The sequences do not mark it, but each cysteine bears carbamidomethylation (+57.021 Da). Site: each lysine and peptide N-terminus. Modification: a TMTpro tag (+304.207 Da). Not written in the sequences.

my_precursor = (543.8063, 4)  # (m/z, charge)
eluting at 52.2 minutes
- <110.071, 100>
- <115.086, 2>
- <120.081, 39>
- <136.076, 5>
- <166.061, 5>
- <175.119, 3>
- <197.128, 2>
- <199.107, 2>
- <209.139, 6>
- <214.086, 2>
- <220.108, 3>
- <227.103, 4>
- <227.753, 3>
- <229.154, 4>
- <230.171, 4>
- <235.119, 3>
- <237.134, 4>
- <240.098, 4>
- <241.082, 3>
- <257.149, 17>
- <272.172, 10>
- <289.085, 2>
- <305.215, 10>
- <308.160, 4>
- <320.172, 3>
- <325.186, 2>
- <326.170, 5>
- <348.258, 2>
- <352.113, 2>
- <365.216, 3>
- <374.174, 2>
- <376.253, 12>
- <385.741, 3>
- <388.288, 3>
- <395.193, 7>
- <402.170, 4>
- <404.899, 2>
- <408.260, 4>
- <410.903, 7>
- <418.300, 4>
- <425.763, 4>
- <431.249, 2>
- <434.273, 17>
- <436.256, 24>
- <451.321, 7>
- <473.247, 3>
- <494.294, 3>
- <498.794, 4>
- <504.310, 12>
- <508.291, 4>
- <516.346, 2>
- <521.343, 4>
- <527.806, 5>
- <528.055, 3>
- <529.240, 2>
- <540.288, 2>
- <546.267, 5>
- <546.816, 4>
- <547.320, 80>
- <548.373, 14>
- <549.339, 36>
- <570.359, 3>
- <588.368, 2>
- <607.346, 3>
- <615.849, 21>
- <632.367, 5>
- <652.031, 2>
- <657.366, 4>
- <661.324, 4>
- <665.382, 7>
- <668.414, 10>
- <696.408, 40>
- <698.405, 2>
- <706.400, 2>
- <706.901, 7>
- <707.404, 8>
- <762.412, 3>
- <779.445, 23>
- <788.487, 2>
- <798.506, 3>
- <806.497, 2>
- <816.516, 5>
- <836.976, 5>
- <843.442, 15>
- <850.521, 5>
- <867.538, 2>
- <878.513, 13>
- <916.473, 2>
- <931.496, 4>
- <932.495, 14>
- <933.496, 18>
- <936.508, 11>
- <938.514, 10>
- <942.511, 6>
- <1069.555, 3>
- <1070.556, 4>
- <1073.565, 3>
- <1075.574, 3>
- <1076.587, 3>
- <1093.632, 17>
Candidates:
  MLFM[Oxidation]VHPEYRPK (99%)
Mods: oxidation on M4
Theoretical neutral mass: 2171.1881 Da
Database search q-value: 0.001
Cleavage: one end was not made by the enzyme
Residues the ladder does not order: Y9-R10
Explained peaks:
110.07 immonium H
120.08 immonium F
136.08 immonium Y
199.11 PE-CO internal
209.14 VH-CO internal
227.10 PE internal
235.12 HP internal
237.13 VH internal
305.22 tag ion
320.17 YR internal
365.22 y6+++
408.26 a1
410.90 y7+++
425.76 y4-NH3++
434.27 y4++
436.26 b1
451.32 y1
498.79 y5++
521.34 a2
527.81 prec-CH4SO++++
528.06 prec-CH4SO++++ 13C
540.29 b6++
546.27 PEYR internal
547.32 y6++
548.37 y2
549.34 b2
615.85 y7++
665.38 y8++
668.41 a3
696.41 b3
779.45 b4-CH4SO
843.44 b4
867.54 y4
878.51 b5-CH4SO
942.51 b5
1093.63 y6

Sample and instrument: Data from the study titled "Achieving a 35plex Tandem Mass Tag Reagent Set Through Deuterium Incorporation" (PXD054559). In terms of species, the sample is from Homo sapiens. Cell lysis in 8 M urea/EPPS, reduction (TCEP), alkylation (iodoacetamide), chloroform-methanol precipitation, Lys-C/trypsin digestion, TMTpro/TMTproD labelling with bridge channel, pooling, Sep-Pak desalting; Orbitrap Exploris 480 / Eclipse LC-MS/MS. Sample conditions: material: cells. Proteins were cut into peptides with trypsin. Ions fragmented via HCD.